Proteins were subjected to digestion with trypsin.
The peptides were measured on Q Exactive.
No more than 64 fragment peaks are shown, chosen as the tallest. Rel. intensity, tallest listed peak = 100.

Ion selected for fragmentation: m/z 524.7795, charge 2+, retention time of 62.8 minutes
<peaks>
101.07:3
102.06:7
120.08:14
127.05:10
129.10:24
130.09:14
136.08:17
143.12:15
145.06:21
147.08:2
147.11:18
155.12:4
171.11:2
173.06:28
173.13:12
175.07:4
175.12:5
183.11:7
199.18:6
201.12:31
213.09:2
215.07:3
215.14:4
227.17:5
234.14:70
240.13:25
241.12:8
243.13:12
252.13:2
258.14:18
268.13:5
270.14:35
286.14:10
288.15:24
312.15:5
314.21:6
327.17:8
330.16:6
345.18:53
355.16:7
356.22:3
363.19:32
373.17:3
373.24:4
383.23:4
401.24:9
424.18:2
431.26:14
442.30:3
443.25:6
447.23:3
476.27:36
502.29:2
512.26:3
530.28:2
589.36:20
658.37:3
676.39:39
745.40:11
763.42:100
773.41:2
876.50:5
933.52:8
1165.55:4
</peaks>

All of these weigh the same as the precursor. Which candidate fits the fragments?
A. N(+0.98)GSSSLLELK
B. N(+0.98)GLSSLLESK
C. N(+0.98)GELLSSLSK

B, namely N(+0.98)GLSSLLESK. Matched fragment ions of the b and y series: 4 for A, 12 for B and 5 for C.

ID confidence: 0.99
Fragment assignments: 102.06 (immonium E), 129.10 (y1-H2O), 130.09 (y1-NH3), 143.12 (GL-CO internal), 145.06 (a2), 147.08 (SS-CO internal), 147.11 (y1), 171.11 (GL internal), 173.06 (b2), 173.13 (LS-CO internal), 175.07 (SS internal), 183.11 (LS-H2O internal), 199.18 (LL-CO internal), 201.12 (LS internal), 215.14 (LE-CO internal), 227.17 (LL internal), 234.14 (y2), 243.13 (LE internal), 258.14 (a3), 268.13 (b3-H2O), 270.14 (LSS-H2O internal), 286.14 (b3), 288.15 (LSS internal), 312.15 (LES-H2O internal), 314.21 (SLL internal), 330.16 (LES internal), 345.18 (y3-H2O), 355.16 (b4-H2O), 356.22 (LLE internal), 363.19 (y3), 373.17 (b4), 401.24 (LSSL internal), 443.25 (SLLE internal), 476.27 (y4), 589.36 (y5), 658.37 (y6-H2O), 676.39 (y6), 745.40 (y7-H2O), 763.42 (y7), 876.50 (y8), 933.52 (y9)